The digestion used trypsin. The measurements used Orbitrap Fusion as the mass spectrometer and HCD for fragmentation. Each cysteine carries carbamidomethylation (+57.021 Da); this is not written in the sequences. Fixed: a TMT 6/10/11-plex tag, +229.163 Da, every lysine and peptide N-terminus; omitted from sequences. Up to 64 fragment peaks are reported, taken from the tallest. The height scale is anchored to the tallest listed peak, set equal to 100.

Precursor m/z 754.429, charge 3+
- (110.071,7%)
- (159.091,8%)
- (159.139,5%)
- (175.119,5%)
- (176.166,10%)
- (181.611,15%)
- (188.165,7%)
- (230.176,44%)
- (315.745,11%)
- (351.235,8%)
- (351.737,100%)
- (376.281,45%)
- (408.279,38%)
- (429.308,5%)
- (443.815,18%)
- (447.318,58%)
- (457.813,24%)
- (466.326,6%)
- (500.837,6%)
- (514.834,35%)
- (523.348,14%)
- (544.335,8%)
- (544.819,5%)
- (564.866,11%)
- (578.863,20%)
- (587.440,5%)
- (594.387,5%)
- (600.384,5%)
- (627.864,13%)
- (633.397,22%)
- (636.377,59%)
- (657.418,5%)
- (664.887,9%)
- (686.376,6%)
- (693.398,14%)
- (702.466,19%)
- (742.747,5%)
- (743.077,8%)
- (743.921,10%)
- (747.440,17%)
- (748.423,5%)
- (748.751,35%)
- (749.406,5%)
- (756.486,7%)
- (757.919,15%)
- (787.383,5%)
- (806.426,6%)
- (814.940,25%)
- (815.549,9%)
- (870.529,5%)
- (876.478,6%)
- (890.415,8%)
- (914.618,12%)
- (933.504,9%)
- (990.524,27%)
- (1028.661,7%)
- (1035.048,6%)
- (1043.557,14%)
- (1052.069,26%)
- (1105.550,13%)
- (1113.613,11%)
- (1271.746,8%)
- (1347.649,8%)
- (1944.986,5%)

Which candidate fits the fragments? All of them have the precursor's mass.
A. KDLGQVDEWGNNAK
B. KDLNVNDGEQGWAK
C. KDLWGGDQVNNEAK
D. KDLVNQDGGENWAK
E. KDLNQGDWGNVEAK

D

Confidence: 0.99
Ions assigned:
immonium W 159.091
b2^2 351.737
y1 376.281
b3^2 408.279
y2-H2O 429.308
y2 447.318
b4^2 457.813
b5^2 514.834
b6^2 578.863
b1 587.440
b7-NH3^2 627.864
y3 633.397
b7^2 636.377
b8^2 664.887
b9^2 693.398
b2 702.466
y4 747.440
p-H2O^3 748.423
p-NH3^3 748.751
b10-NH3^2 749.406
b10^2 757.919
b11-NH3^2 806.426
b11^2 814.940
b3 815.549
y5 876.478
b4 914.618
y6 933.504
y7 990.524
b5 1028.661
y8 1105.550
b7 1271.746
y10 1347.649